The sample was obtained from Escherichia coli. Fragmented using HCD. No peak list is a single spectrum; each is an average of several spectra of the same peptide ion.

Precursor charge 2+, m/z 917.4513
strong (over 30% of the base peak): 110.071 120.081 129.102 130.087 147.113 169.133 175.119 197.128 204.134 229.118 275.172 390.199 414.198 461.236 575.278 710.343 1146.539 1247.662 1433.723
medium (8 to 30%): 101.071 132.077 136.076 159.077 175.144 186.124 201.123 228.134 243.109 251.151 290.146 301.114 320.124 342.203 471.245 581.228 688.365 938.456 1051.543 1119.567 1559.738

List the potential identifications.
ASNQGEPVILDINADAGK plus a sodium ion in place of a proton (+21.982 Da), site not determined
Posterior probability: 99%

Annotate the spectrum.
147.113 y1; 204.134 y2; 275.172 y3; 390.199 y4; 461.236 y5; 575.278 y6; 688.365 y7; 938.456 y9; 1051.543 y10; 1247.662 y12; 1433.723 y14; 159.077 b2; 1146.539 b11; 1559.738 b15; 129.102 y1-H2O; 130.087 y1-NH3; 186.124 y2-H2O; 169.133 internal PV-CO; 197.128 internal PV; 228.134 internal IN; 243.109 internal NQ; 301.114 internal NAD; 414.198 internal INAD; 101.071 imm(Q)

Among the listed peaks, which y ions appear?
y1, y2, y3, y4, y5, y6, y7, y9, y10, y12 and y14.

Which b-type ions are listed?
b2, b11 and b15.

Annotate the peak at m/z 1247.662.
The peak at m/z 1247.662 is y12: the last 12 residues (PVILDINADAGK), charge 1+.